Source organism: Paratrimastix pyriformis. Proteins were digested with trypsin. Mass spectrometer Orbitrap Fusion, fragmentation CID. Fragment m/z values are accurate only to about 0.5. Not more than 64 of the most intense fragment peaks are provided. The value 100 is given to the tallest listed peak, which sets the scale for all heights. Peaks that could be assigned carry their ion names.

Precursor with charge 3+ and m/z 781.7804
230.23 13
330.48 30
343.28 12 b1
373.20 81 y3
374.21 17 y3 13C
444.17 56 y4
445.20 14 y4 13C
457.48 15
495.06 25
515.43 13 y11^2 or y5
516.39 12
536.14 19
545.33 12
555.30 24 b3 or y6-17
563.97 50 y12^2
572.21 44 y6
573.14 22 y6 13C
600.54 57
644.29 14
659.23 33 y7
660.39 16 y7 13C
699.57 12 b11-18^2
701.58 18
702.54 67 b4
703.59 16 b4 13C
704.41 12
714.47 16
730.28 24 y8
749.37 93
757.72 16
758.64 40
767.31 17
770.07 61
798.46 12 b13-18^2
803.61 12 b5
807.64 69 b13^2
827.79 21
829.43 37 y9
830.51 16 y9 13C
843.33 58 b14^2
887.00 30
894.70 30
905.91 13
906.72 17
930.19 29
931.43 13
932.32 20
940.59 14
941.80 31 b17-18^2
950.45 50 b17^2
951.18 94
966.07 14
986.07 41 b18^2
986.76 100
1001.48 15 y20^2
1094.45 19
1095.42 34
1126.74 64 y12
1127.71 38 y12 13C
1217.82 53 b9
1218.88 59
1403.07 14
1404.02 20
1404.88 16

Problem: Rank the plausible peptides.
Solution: (+229.16)-LVIFTQGTQPTVVASGAAPTR
Probability: 0.99
Also possible: none close

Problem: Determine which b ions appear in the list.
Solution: b1, b4, b5, b9, b13, b14, b17 and b18.

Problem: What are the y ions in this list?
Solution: y3, y4, y6, y7, y8, y9, y12 and y20.

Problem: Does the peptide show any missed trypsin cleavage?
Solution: Zero missed sites.

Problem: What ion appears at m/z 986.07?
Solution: The signal at m/z 986.07 corresponds to b18^2, namely the first 18 residues (LVIFTQGTQPTVVASGAA), charge 2+.